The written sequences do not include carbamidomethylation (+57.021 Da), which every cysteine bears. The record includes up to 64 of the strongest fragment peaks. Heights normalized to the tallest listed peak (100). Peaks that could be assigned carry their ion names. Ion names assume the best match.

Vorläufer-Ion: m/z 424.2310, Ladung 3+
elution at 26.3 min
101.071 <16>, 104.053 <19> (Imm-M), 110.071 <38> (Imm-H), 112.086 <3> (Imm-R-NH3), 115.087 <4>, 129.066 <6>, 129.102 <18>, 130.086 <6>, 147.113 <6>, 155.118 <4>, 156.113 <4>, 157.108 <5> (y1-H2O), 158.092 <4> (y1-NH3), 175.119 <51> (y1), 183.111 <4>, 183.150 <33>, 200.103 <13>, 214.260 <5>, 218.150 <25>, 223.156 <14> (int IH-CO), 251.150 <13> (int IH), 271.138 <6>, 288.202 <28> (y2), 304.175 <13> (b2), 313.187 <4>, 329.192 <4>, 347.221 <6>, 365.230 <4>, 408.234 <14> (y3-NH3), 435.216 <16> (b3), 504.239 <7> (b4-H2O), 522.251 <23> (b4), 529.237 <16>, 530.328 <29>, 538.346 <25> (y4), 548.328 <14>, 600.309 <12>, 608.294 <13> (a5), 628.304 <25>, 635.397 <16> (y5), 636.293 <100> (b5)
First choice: RFMSNPIHIR, probability 99%
Precursor mass error: -4.1 ppm
Explained intensity: 60%
Backbone bonds with an ion: 7 of 9
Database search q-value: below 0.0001
Order not fixed by the main ion series: R1-F2, I7-H8

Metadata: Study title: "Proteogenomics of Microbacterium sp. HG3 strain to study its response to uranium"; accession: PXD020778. Sample: Microbacterium sp. Sample conditions: strain: HG3. Digestion of the proteins employed trypsin. Recorded on Q Exactive HF.